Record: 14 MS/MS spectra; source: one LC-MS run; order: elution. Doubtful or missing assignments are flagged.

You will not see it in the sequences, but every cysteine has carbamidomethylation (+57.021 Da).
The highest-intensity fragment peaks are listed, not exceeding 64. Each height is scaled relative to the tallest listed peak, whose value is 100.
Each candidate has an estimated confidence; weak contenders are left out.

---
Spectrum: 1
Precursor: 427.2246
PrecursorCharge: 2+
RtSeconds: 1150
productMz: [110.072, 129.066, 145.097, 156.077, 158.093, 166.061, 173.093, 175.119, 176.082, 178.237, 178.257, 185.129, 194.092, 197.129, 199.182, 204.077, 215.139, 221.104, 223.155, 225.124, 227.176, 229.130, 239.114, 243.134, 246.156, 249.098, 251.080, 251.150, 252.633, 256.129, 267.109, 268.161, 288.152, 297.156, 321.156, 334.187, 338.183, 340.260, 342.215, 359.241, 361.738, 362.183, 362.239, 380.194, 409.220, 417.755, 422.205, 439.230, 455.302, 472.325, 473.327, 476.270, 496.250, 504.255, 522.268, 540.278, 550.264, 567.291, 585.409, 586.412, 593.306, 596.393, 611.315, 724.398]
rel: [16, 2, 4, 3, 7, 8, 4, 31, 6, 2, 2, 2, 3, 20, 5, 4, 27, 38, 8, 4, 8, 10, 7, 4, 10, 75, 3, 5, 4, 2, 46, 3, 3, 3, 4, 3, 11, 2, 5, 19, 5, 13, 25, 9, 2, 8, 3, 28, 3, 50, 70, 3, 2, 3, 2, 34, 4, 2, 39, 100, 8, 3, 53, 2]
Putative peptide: ELATTYR
Confidence in the match: 0.99
PTMs: none
Fragment assignments:
y1-NH3 158.093
y1 175.119
a2 215.139
b2-H2O 225.124
b2 243.134
y5-H2O(2+) 297.156
y2-NH3 321.156
y2 338.183
y3-NH3 422.205
y3 439.230
y4-H2O 522.268
y4 540.278
y5-H2O 593.306
y5 611.315
y6 724.398
Another precursor seems to contribute: EHILLAR, charge 2, m/z 426.26; its peaks: y2 246.156, b2 267.109, y3 359.241, b3 380.194, y4 472.325, y5 585.409

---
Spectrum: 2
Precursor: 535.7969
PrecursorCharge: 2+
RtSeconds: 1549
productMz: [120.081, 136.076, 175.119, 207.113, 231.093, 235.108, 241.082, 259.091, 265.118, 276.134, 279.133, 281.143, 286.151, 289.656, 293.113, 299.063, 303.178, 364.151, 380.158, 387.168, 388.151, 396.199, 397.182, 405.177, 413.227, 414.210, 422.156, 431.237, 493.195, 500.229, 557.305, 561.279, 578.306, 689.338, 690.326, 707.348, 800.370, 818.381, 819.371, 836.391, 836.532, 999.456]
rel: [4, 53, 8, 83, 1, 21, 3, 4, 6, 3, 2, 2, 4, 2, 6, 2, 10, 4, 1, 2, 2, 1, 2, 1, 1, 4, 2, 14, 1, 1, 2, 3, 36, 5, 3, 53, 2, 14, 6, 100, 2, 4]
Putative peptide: VSVEVPAAGNK
Confidence in the match: 0.60
Not ruled out: none of these (prob. 0.40)
Fragment assignments:
y6 557.305
Another precursor seems to contribute: AYEEFQQR, charge 2, m/z 535.75; its peaks: y1 175.119, b2 235.108, y2 303.178, b3 364.151, y3 431.237, b4 493.195, y4 578.306, y5 707.348, y6 836.391, y7 999.456

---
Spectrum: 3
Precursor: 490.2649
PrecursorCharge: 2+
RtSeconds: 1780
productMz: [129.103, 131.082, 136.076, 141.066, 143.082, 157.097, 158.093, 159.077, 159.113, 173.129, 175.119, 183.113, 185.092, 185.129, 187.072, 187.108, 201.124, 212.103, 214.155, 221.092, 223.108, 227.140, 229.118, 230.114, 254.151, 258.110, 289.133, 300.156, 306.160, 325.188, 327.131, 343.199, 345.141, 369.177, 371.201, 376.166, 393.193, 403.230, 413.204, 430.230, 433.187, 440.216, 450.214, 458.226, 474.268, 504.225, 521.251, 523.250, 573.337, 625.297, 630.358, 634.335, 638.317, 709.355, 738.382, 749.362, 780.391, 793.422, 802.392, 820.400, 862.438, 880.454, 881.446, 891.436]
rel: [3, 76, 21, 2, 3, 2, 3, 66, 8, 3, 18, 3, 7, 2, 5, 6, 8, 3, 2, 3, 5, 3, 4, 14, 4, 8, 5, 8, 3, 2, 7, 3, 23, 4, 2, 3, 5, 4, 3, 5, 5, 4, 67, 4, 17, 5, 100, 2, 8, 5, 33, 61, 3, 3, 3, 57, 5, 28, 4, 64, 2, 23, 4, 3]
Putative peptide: VSYGVAVER
Confidence in the match: 0.99
PTMs: none
Fragment assignments:
imm. Y 136.076
y1-NH3 158.093
a2 159.113
y1 175.119
b2 187.108
y3 403.230
y4 474.268
y5 573.337
y6 630.358
y7 793.422
y8-H2O 862.438
y8 880.454
Another precursor seems to contribute: VTAAADFTGK, charge 2, m/z 490.76; its peaks: b2 201.124, b4 343.199, y6 638.317, y7 709.355, y8 780.391

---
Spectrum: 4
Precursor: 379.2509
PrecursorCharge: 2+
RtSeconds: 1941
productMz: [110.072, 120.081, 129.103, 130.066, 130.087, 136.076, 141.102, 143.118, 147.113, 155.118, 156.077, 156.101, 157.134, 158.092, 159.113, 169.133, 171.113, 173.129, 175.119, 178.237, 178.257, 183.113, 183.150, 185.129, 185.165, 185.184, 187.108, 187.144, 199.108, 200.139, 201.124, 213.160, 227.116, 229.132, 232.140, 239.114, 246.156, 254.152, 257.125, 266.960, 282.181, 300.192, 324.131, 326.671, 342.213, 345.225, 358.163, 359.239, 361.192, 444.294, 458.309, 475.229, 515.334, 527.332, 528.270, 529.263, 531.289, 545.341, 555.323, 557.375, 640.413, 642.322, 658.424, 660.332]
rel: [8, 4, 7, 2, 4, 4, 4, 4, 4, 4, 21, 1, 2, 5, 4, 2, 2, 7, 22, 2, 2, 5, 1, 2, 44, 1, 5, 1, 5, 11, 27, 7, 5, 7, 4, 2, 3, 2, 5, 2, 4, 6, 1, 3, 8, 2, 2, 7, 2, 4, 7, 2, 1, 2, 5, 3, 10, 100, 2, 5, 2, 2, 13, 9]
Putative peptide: VISVLAR
Confidence in the match: 0.95
PTMs: none
Fragment assignments:
internal LA-CO 157.134
y1-NH3 158.092
internal SV-CO 159.113
internal IS-CO 173.129
y1 175.119
internal IS-H2O 183.113
internal LA 185.129
a2 185.165
internal SV 187.108
internal IS 201.124
b2 213.160
y2-NH3 229.132
y2 246.156
b3-H2O 282.181
b3 300.192
y3-NH3 342.213
y3 359.239
y4 458.309
y5-H2O 527.332
y5 545.341
y6-H2O 640.413
y6 658.424

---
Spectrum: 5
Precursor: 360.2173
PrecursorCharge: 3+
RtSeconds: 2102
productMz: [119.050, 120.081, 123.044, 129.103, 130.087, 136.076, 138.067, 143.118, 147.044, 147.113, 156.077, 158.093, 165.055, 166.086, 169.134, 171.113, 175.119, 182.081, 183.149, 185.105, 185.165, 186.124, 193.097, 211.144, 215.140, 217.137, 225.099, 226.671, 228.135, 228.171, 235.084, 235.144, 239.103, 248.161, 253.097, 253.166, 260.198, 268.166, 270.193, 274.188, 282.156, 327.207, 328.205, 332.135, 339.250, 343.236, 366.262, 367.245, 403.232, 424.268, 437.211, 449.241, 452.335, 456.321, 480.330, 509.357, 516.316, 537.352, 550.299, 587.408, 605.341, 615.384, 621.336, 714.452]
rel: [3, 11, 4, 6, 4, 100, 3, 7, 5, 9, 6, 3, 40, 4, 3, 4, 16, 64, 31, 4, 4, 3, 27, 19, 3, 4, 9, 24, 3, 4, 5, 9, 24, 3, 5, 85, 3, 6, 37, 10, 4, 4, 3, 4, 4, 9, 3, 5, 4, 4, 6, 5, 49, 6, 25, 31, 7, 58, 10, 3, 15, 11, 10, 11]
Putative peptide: LNHVVLEVR
Confidence in the match: 0.90
PTMs: none
Fragment assignments:
y1-NH3 158.093
y1 175.119
b2 228.135
y2 274.188
y3 403.232
y4 516.316
y5 615.384
y6 714.452

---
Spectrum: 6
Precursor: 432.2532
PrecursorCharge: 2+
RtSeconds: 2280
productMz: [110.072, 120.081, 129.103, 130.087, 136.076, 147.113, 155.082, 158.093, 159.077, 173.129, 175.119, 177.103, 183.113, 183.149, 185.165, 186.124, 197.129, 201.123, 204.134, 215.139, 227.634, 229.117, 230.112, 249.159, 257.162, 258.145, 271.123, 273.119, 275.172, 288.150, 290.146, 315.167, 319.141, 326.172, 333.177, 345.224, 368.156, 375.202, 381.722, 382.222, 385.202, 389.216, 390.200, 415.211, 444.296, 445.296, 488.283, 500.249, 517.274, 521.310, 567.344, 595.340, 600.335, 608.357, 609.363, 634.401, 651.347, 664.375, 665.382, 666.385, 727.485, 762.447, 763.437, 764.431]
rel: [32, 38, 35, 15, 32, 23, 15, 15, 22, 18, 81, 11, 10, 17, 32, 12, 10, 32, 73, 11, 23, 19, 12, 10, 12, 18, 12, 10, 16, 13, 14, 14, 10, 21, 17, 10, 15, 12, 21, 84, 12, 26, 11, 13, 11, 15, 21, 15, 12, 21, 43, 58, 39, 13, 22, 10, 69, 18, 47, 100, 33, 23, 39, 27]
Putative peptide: TGAIFGAVK
Confidence in the match: 0.80
Not ruled out: none of these (prob. 0.20)
Fragment assignments:
imm. F 120.081
y1-H2O 129.103
y1-NH3 130.087
y1 147.113
b2 159.077
b3 230.112
y8(2+) 381.722
y5 521.310
y6 634.401
y8 762.447
Another precursor seems to contribute: VLYLAER, charge 2, m/z 432.25; its peaks: y1 175.119, y3 375.202, y4 488.283, y5 651.347, y6 764.431

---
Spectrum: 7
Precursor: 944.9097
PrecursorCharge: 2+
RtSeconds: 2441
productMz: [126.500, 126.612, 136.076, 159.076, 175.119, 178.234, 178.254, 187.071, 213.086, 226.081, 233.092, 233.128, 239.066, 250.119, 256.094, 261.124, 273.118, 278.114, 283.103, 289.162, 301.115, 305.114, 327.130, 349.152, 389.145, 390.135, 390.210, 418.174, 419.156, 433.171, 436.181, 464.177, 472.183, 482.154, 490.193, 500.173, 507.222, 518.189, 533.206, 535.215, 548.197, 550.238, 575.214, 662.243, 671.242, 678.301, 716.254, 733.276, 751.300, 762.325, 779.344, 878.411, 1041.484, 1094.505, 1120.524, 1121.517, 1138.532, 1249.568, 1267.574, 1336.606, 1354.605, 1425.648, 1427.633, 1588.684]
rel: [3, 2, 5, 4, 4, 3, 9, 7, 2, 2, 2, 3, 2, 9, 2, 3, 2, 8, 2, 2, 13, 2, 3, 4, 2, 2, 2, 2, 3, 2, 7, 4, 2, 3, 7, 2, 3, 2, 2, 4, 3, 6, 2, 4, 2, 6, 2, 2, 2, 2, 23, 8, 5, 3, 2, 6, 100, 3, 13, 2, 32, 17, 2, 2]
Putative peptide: GENYASEPYVTQCTNR
Confidence in the match: 0.99
PTMs: only the fixed ones
Fragment assignments:
imm. Y 136.076
a2 159.076
y1 175.119
b2 187.071
internal PY-CO 233.128
internal NY-CO 250.119
internal PY 261.124
a3 273.118
internal NY 278.114
b3-H2O 283.103
y2 289.162
b3 301.115
internal NYA 349.152
y3 390.210
a4 436.181
b4 464.177
a5 507.222
b5-NH3 518.189
b5 535.215
y4 550.238
y5 678.301
b7-H2O 733.276
y6-NH3 762.325
y6 779.344
y7 878.411
y8 1041.484
y9-H2O 1120.524
y9 1138.532
y10-H2O 1249.568
y10 1267.574
y11-H2O 1336.606
y11 1354.605
y12 1425.648

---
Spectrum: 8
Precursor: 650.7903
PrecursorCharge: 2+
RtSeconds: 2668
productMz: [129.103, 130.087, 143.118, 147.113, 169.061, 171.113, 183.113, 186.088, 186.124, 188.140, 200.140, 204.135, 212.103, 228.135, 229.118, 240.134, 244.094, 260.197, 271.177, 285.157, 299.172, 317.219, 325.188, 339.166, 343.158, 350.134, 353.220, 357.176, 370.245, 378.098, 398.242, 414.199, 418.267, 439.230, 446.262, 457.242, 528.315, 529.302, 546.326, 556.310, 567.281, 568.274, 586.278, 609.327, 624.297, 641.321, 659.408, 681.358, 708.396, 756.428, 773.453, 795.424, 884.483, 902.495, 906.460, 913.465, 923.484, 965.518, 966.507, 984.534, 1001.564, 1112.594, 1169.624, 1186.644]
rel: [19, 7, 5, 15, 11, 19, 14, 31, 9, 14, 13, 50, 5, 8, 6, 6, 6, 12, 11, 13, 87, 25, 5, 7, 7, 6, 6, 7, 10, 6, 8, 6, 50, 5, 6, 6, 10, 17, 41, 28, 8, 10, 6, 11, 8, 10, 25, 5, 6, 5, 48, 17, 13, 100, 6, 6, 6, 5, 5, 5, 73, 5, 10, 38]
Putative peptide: DDM[+15.9949]QSVYADIK
Confidence in the match: 0.90
PTMs: oxidation on M3
Fragment assignments:
y1-H2O 129.103
y1-NH3 130.087
y1 147.113
y2 260.197
b3 378.098
y4 446.262
y5 609.327
y6 708.396
y7 795.424
y8-NH3 906.460
y8 923.484
Another precursor seems to contribute: IGQVENIQTLGK, charge 2, m/z 650.36; its peaks: b2 171.113, y2 204.135, b3 299.172, y3 317.219, b4 398.242, y4 418.267, y5 546.326, y6 659.408, y7 773.453, y8 902.495, y9 1001.564, y11 1186.644

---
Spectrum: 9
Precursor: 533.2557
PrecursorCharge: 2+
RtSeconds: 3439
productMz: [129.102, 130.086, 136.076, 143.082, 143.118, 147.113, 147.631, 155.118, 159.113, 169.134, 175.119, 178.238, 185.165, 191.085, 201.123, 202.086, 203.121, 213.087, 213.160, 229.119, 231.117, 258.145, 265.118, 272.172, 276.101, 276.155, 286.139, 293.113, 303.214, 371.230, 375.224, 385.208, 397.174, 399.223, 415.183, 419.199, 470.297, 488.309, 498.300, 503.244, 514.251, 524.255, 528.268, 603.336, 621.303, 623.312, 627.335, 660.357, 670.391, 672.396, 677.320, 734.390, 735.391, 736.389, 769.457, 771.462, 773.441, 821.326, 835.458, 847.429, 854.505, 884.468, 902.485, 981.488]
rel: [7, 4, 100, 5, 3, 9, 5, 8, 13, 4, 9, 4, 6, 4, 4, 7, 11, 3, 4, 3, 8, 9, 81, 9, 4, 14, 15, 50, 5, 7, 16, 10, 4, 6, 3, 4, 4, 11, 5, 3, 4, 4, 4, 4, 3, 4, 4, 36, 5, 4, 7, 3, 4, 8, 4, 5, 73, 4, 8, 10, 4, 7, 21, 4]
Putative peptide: SMGLFEEPR
Confidence in the match: 0.90
PTMs: none
Fragment assignments:
y1 175.119
a2 191.085
y2 272.172
b3 276.101
precursor-H2O(2+) 524.255
y5 677.320
y7 847.429
Another precursor seems to contribute: YELGDIVEK, charge 2, m/z 533.28; its peaks: y1 147.113, y2 276.155, b2 293.113, y3 375.224, y4 488.309, y5 603.336, y6 660.357, y7 773.441, y8 902.485

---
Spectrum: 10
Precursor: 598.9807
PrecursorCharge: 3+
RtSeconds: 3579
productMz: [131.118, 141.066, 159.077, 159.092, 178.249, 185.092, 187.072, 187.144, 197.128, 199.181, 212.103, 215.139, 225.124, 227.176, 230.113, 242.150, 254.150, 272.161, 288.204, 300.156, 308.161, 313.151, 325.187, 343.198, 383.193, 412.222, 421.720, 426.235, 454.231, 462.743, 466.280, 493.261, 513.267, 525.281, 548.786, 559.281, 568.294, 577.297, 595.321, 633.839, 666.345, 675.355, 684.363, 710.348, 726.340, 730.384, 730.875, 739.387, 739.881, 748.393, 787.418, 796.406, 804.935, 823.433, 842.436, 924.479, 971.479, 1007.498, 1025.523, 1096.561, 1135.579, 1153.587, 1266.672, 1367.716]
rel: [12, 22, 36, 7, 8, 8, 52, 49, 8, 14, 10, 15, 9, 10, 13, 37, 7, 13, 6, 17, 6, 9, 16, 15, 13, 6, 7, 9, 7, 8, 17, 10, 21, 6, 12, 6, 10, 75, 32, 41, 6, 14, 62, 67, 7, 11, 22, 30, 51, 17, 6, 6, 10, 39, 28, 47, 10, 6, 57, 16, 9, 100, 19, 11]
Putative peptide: GELQTIGATTIDEYRK
Confidence in the match: 0.99
PTMs: none
Fragment assignments:
a2 159.077
b2 187.072
internal TI-CO 187.144
internal TI-H2O 197.128
internal QT-H2O 212.103
internal TI 215.139
internal QT 230.113
internal LQ 242.150
a3 272.161
b3 300.156
internal LQT-H2O 325.187
internal LQT 343.198
y6(2+) 412.222
y7-NH3(2+) 454.231
y7(2+) 462.743
y3 466.280
y8(2+) 513.267
y9(2+) 548.786
y10-H2O(2+) 568.294
y10(2+) 577.297
y4 595.321
y11(2+) 633.839
y12-H2O(2+) 675.355
y12(2+) 684.363
y5 710.348
y13-H2O(2+) 739.387
y13-NH3(2+) 739.881
y13(2+) 748.393
y14(2+) 804.935
y6 823.433
y7 924.479
y8 1025.523
y9 1096.561
y10-H2O 1135.579
y10 1153.587
y11 1266.672
y12 1367.716

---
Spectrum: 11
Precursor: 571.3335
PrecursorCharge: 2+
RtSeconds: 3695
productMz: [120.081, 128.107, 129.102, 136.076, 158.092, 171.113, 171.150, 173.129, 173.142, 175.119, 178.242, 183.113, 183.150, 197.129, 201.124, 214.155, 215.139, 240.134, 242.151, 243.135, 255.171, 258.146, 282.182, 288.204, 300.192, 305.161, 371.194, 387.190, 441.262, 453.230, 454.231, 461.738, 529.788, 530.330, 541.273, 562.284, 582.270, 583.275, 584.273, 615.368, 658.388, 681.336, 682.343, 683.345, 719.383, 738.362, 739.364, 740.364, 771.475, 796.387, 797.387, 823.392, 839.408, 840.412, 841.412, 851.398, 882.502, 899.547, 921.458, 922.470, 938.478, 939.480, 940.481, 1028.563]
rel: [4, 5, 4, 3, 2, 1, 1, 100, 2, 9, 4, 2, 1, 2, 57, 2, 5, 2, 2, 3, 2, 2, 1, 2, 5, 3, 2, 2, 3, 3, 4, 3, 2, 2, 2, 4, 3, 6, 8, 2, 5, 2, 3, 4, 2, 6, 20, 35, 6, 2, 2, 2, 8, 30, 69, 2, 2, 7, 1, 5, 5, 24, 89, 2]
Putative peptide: LEQLQEIIR
Confidence in the match: 0.90
PTMs: none
Fragment assignments:
y1-NH3 158.092
y1 175.119
a2 215.139
b2 243.135
y2 288.204
b3 371.194
y7-H2O(2+) 441.262
y4 530.330
y5 658.388
y6 771.475
y7-NH3 882.502
y8 1028.563
Another precursor seems to contribute: TVVTGVEMFR, charge 2, m/z 569.80; its peaks: b2 201.124, b3 300.192, y3 453.230, y4 582.270, y5 681.336, y6 738.362, y7 839.408, y8 938.478

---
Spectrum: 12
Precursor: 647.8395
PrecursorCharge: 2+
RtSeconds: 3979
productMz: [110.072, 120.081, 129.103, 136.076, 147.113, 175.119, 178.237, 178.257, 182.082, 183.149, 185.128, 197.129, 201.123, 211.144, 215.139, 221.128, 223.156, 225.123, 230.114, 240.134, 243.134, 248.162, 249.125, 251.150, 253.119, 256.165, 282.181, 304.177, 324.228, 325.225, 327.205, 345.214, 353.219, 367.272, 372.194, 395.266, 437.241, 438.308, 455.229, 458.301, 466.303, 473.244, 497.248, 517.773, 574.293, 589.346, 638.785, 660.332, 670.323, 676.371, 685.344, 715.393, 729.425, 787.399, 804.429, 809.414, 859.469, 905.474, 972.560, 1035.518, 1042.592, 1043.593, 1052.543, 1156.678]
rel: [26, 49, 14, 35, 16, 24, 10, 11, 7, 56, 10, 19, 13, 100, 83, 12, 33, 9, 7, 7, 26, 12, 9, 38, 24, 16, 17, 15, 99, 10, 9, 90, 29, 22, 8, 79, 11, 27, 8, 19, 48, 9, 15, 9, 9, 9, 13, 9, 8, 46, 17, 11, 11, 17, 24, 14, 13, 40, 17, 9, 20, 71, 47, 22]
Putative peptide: EIFTQSMLPTK
Confidence in the match: 0.99
PTMs: none
Fragment assignments:
imm. F 120.081
y1-H2O 129.103
y1 147.113
a2 215.139
b2-H2O 225.123
b2 243.134
y2 248.162
y3-H2O 327.205
y3 345.214
b3-H2O 372.194
y4 458.301
b4-H2O 473.244
y9-H2O(2+) 517.773
y5 589.346
y6 676.371
y7-NH3 787.399
y7 804.429
y8 905.474
y9-NH3 1035.518
y9 1052.543

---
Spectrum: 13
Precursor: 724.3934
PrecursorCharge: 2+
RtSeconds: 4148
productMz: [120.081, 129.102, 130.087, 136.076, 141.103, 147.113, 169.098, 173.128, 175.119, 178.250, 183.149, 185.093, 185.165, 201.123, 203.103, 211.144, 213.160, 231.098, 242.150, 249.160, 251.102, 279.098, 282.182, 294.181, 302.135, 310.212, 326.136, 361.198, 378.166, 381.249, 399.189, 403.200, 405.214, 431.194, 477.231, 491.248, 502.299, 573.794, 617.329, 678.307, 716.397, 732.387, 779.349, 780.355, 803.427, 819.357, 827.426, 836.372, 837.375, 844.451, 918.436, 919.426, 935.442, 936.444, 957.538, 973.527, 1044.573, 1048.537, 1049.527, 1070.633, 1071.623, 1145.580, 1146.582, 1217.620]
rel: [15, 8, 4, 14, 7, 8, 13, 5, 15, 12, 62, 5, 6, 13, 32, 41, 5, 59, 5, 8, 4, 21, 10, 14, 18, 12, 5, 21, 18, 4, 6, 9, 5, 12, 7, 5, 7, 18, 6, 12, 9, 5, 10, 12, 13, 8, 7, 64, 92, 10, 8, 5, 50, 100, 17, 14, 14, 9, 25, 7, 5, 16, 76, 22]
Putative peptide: YDVILQVDGQAVK
Confidence in the match: 0.90
PTMs: none
Fragment assignments:
y1-H2O 129.102
y1-NH3 130.087
imm. Y 136.076
y1 147.113
a2 251.102
b2 279.098
b3 378.166
b4 491.248
y5 502.299
y6 617.329
y7 716.397
b6 732.387
y8-NH3 827.426
y8 844.451
y9 957.538
y10 1070.633
Another precursor seems to contribute: TEAPIVGTGMEWR, charge 2, m/z 723.86; its peaks: y1 175.119, b2 231.098, b3 302.135, y2 361.198, b4 399.189, y5 678.307, y6 779.349, y7 836.372, y8 935.442, y10 1145.580

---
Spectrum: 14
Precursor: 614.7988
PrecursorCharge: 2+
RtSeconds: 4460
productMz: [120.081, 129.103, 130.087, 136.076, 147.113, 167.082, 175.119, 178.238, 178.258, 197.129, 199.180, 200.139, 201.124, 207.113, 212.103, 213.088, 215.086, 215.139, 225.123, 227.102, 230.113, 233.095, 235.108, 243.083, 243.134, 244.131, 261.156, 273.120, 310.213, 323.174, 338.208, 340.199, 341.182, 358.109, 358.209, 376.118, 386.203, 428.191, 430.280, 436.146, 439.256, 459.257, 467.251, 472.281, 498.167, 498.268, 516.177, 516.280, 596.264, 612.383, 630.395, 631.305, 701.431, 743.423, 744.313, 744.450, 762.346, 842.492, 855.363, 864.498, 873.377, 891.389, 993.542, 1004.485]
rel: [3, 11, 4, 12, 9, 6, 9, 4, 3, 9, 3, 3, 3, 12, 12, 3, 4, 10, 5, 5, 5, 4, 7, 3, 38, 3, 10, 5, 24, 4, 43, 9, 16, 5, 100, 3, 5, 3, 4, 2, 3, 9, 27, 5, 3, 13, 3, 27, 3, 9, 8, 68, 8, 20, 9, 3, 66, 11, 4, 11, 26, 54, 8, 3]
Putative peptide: [-17.0265]-QLIEMDGTPNK
Confidence in the match: 0.99
PTMs: cyclisation to pyroglutamate on the N-terminus
Fragment assignments:
y1-H2O 129.103
y1-NH3 130.087
y1 147.113
a2 197.129
b2-H2O 207.113
internal PN 212.103
internal IE-CO 215.139
b2 225.123
internal IE 243.134
y2-NH3 244.131
y2 261.156
a3 310.213
b3 338.208
y3-H2O 340.199
y3-NH3 341.182
internal EMD-H2O 358.109
y3 358.209
internal EMD 376.118
a4 439.256
y4 459.257
b4 467.251
y5-H2O 498.268
y5 516.280
y6 631.305
y7 762.346
y8-H2O 873.377
y8 891.389
Another precursor seems to contribute: AYEYASLLAAR, charge 2, m/z 614.32; its peaks: y1 175.119, b2 235.108, y4 430.280, y6 630.395, y7 701.431, y8 864.498, y9 993.542

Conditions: Sample source (organism): Moorella thermoacetica ATCC 39073. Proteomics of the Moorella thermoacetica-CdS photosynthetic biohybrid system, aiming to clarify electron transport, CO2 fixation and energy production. Proteins extracted with 1% SDS and 8 M urea, sonicated, trypsin digested, C18 spin column cleanup; EASY-nano-LC 1200 coupled to Orbitrap Fusion Lumos, DDA, label-free. Conditions of this sample: strain: ATCC 39073. Proteins were digested with trypsin. MS/MS on Orbitrap Fusion Lumos, fragmentation by HCD.